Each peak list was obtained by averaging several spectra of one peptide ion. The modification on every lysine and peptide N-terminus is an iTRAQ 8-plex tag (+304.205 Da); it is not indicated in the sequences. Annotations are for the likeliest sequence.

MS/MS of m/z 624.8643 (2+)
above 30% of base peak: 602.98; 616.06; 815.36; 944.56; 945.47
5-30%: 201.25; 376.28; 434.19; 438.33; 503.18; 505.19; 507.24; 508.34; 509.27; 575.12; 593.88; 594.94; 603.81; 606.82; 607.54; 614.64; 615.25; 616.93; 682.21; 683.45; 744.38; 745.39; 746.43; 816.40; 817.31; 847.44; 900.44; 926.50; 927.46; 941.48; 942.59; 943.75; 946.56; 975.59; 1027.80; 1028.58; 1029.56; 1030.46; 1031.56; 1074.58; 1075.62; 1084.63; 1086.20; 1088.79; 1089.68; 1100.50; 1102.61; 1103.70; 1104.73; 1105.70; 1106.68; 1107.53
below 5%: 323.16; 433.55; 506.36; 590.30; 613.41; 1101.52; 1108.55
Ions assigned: 503.18 -> y5 | 744.38 -> y7 +LQ | 815.36 -> y8 +A | 434.19 -> b1 +E | 505.19 -> b2 +A | 746.43 -> b4 +LQ | 847.44 -> b5 +T | 975.59 -> b7 +AG | 1074.58 -> b8 +V | 613.41 -> y6-H2O | 900.44 -> b6-H2O | 590.30 -> a3 | 616.06 -> p-H2O++ | 506.36 -> b2 isotope | 745.39 -> y7 isotope | 816.40 -> y8 isotope | 1075.62 -> b8 isotope
Proposed peptides:
1) EALQTAGVR	secure, 99%
Modified residues: only the fixed ones; Bonds covered: 6 of 8; Source protein: Proline--tRNA ligase, chloroplastic/mitochondrial (OVA6, Q9FYR6); Taxon: Arabidopsis thaliana

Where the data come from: The sample derives from Arabidopsis thaliana. Fragmentation was done with CID. Fragments were measured at unit resolution, so match them within 0.5 m/z.